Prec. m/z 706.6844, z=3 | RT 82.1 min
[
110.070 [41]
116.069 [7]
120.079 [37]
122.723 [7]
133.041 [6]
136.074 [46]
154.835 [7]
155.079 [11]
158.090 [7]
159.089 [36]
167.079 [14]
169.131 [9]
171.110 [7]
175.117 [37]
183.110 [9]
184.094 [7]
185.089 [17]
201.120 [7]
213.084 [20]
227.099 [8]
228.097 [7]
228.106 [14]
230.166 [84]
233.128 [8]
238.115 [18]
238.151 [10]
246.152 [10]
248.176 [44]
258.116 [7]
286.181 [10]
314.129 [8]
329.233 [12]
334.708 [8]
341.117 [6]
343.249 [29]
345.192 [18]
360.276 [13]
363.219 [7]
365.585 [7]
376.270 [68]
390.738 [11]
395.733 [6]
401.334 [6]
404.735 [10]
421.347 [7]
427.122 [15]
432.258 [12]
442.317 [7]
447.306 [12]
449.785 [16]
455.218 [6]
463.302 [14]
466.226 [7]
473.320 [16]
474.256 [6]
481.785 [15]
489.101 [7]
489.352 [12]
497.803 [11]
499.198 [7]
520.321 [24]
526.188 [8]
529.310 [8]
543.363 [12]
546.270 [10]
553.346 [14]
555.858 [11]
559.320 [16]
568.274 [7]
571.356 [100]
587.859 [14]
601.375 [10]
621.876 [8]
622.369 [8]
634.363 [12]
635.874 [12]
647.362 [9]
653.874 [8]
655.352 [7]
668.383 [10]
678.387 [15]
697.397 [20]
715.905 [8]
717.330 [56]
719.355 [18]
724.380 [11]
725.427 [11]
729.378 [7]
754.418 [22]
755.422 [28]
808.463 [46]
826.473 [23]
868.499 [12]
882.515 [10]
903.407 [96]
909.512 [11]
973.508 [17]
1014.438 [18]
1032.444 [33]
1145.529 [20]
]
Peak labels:
y(1) +R	175.12
y(2) +A	246.15
y(4) +NW	546.27
y(6) +GN	717.33
y(7) +W	903.41
y(8) +E	1032.44
y(9) +I	1145.53
b(1) +(+229.16)-L	343.25
b(2) +K(+100.02)	571.36
b(2)++	286.18
b(3)++ +P	334.71
b(4) +G	725.43
b(4)++	363.22
b(5) +T	826.47
b(6) +M(+15.99)	973.51
y(1)-NH3	158.09
y(8)-H2O	1014.44
b(2)-H2O	553.35
b(5)-H2O	808.46
b(5)-H2O++	404.74
b(6)-CH4SO	909.51
a(2)	543.36
imm. W	159.09
tag ion	230.17
Top hit: (+229.16)-LK(+100.02)PGTM(+15.99)IEWGNNWAR
Confidence: 90%
Alternatives: none
Chemical formula: C92[13C]4H145N24[15N]O27S
Calculated mass: 2117.0567 Da
Backbone bonds with an ion: 12 of 14
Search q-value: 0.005
Protein: Protein NipSnap homolog 1 (Nipsnap1, O55125)
Taxon: Mus musculus
Observed mass: 2117.031 Da
Stretches of unproven order: G10-N11, N12-W13

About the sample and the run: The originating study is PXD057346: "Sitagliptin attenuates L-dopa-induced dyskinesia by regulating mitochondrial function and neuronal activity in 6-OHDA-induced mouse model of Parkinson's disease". The biological source of the sample is Mus musculus. The sample: run type: fraction series; material: striatum; mixed conditions: vehicle + L-dopa and sitagliptin + L-dopa; fraction: fraction 01. enzyme=trypsin. Data were collected with HCD fragmentation on Orbitrap Exploris 240.